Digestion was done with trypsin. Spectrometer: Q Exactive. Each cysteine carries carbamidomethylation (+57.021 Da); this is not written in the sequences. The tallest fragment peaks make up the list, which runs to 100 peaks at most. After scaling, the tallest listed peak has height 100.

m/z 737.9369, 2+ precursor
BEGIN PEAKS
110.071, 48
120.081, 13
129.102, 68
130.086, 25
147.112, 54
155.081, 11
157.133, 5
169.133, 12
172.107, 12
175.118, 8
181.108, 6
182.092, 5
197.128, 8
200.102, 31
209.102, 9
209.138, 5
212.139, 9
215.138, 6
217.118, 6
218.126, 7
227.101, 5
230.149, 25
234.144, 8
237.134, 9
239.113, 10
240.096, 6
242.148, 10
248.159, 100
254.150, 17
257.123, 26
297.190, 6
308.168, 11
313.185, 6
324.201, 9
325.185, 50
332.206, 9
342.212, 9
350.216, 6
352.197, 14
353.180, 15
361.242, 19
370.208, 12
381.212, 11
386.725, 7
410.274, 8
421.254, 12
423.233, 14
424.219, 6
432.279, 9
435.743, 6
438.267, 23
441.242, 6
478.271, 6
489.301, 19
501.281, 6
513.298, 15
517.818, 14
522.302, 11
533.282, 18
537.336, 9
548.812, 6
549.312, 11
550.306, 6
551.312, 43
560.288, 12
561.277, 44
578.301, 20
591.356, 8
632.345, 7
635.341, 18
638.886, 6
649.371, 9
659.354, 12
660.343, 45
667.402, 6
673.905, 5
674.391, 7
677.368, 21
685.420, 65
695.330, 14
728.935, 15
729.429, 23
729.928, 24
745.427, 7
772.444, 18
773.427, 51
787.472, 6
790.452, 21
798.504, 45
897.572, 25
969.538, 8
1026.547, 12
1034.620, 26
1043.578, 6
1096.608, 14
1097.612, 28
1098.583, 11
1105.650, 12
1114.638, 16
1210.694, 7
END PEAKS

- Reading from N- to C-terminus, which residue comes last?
  K, lysine.

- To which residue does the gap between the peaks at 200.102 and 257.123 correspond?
  The separation is 57.021, consistent with glycine (G) at residue mass 57.021.

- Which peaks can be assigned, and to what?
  {"147.112": "y1", "248.159": "y2", "361.242": "y3", "432.279": "y4", "489.301": "y5", "685.420": "y7", "798.504": "y8", "897.572": "y9", "1034.620": "y10", "517.818": "y10^2", "673.905": "y14^2", "200.102": "b2", "257.123": "b3", "370.208": "b4", "441.242": "b5", "578.301": "b6", "677.368": "b7", "790.452": "b8", "522.302": "b11^2", "1114.638": "b12", "129.102": "y1-18", "130.086": "y1-17", "230.149": "y2-18", "182.092": "b2-18", "239.113": "b3-18", "240.096": "b3-17", "352.197": "b4-18", "353.180": "b4-17", "423.233": "b5-18", "424.219": "b5-17", "560.288": "b6-18", "561.277": "b6-17", "659.354": "b7-18", "660.343": "b7-17", "772.444": "b8-18", "773.427": "b8-17", "386.725": "b8-18^2", "435.743": "b9-17^2", "969.538": "b10-17", "513.298": "b11-18^2", "1097.612": "b12-17", "548.812": "b12-18^2", "1210.694": "b13-17", "172.107": "a2", "342.212": "a4", "550.306": "a6", "649.371": "a7", "728.935": "parent-18^2", "729.429": "parent-17^2", "169.133": "int(PV-28)", "181.108": "int(AH-28)", "197.128": "int(PV)", "209.102": "int(AH)", "209.138": "int(HV-28)", "215.138": "int(IT)", "237.134": "int(HV)", "242.148": "int(AGL)", "254.150": "int(PVG)", "308.168": "int(AHV)", "313.185": "int(AGLA)", "325.185": "int(PVGA)", "350.216": "int(HVL)", "421.254": "int(LAHV)", "438.267": "int(PVGAI)", "110.071": "immonium H", "729.928": "parent-17^2 M+1"}

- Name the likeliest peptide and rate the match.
  1. QAGLAHVLPVGAITK, high, 99%

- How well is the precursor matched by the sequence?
  The mass error is -5.1 ppm, as the calculated m/z is 737.9407.

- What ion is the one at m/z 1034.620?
  m/z 1034.620 is identified as y10, representing the last 10 residues (HVLPVGAITK), charge 1+.

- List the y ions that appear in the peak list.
  y1, y2, y3, y4, y5, y7, y8, y9, y10 and y14.